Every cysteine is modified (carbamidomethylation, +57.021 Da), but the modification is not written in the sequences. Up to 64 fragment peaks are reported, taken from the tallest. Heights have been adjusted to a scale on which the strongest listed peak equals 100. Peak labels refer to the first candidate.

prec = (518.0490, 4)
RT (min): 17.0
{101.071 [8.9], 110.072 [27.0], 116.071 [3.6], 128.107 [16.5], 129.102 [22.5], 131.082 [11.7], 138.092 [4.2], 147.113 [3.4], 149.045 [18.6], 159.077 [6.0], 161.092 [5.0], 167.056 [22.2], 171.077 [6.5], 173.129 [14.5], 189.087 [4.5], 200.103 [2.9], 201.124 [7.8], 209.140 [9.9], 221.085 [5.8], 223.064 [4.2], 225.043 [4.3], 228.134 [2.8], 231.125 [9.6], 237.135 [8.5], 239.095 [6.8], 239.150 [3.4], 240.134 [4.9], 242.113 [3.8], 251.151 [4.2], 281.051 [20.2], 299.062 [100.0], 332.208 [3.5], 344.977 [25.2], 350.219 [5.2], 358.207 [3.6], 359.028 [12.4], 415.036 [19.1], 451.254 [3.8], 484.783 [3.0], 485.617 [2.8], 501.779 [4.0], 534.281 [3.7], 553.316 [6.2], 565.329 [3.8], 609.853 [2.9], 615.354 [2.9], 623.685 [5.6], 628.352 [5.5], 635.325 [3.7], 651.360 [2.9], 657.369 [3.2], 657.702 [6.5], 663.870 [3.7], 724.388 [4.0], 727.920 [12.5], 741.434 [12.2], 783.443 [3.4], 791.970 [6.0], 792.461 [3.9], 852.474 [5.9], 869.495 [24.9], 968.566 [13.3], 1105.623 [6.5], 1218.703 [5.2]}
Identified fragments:
147.11 → y_1
131.08 → y_2^2+
358.21 → y_3
628.35 → y_5
741.43 → y_6
869.50 → y_7
968.57 → y_8
484.78 → y_8^2+
1105.62 → y_9
553.32 → y_9^2+
1218.70 → y_10
609.85 → y_10^2+
727.92 → y_12^2+
485.62 → y_12^3+
791.97 → y_13^2+
623.69 → y_16^3+
657.37 → y_17^3+
201.12 → b_2
615.35 → b_6
129.10 → y_1-18
852.47 → y_7-17
783.44 → y_13-17^2+
173.13 → a_2
350.22 → internal HVL
101.07 → immonium Q
110.07 → immonium H
657.70 → y_17^3+ isotope
First choice: VTSAQKHVLHVQLNRPNK (almost certain, 99%)
PTMs: none | Calculated mass: 2068.1654 Da | Intensity explained: 39% | Measured neutral mass: 2068.167 Da | Residues whose order the peaks leave open: S3-Q5, H7-V8, N14-R15

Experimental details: The sample derives from Homo sapiens. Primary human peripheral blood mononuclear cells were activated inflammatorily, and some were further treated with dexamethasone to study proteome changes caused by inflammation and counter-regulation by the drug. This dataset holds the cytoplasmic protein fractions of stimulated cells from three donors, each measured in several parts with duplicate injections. Cleaved with trypsin. Note that fragmentation was by HCD.